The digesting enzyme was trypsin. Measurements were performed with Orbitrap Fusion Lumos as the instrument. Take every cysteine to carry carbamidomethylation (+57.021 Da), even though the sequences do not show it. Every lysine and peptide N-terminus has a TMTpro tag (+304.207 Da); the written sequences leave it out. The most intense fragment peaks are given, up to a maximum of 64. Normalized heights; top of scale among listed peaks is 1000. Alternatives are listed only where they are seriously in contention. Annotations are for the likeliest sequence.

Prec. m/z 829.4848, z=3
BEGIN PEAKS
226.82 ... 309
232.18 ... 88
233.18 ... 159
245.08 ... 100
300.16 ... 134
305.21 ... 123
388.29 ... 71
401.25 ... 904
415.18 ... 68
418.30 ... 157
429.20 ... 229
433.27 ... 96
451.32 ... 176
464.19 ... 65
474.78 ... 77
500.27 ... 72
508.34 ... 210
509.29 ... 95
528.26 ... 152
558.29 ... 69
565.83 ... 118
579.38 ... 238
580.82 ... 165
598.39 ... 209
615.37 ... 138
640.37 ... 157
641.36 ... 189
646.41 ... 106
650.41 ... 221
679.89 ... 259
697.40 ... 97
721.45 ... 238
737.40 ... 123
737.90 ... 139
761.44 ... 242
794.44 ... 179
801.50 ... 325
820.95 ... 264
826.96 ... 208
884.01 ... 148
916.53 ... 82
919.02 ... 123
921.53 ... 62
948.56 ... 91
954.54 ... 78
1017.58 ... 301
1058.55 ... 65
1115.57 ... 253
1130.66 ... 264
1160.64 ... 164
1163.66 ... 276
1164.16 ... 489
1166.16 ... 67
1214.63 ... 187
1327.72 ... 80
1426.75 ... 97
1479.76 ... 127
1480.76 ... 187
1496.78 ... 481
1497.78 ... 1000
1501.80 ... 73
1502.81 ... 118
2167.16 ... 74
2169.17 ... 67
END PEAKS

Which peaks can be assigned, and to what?
451.32,y1 +K
508.34,y2 +G
579.38,y3 +A
650.41,y4 +A
721.45,y5 +A
418.30,b1 +I
646.41,b3 +LD
761.44,b8²⁺
826.96,b9²⁺ +M
919.02,b11²⁺ +LA
954.54,b12²⁺ +A
474.78,y7-NH3²⁺
305.21,tag ion

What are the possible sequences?
ILDKEGEQMLAAAGK
Match probability: 0.99
Likely also present: QFVDTYGVIPDHNVFK, 3+, precursor 829.79. Ions: y2 598.39, b4 794.44, y5 948.56, b6 1058.55, b7 1115.57, y7 1160.64, b8 1214.63, b9 1327.72